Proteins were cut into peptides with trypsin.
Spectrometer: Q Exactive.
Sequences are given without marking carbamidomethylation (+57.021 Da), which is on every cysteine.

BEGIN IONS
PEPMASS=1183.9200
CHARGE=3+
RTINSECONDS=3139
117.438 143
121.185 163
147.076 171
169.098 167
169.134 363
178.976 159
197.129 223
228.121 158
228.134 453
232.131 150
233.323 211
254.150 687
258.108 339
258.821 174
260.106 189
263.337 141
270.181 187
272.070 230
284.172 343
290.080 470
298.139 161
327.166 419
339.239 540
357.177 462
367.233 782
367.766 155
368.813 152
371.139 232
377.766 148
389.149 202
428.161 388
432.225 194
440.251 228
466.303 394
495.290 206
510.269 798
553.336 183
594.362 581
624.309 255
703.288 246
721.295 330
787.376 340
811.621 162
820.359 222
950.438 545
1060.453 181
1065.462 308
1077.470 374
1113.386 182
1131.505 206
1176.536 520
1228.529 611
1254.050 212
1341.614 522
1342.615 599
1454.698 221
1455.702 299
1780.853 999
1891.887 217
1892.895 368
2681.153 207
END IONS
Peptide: ECVGFGAVQEVPVGLVQPASAILYDYYNPEHK
Probability: 0.99
PTMs: only the fixed ones; Chemical formula: C162H241N39O49S; Calculated monoisotopic mass: 3548.7286 Da; Share of listed intensity explained: 79%; Bond coverage: 16 of 31; Observed mass: 3548.738 Da
Fragment annotation:
mz,ion
1780.853,y15
510.269,y4
367.233,internal-PVGL
254.150,internal-PVG
1228.529,y9
1342.615,y10 iso1
594.362,internal-PVGLVQ
950.438,y7
1341.614,y10
1176.536,b11
290.080,b2
357.177,internal-VQE
228.134,internal-VQ
327.166,internal-PASA
466.303,internal-PVGLV
428.161,b4-H2O
1077.470,b10
1892.895,y16-NH3 iso1
169.134,internal-VP-CO
284.172,y2
787.376,y6
258.108,internal-QE
721.295,b7
1065.462,y8
1455.702,y11 iso1
624.309,y5
703.288,b7-H2O
371.139,b3-H2O
272.070,b2-H2O
440.251,internal-PASAI
197.129,internal-VP
820.359,b8
1454.698,y11
1891.887,y16-NH3
389.149,b3
260.106,internal-CV
270.181,internal-VGL
553.336,internal-PASAIL
1060.453,b10-NH3
169.098,internal-PA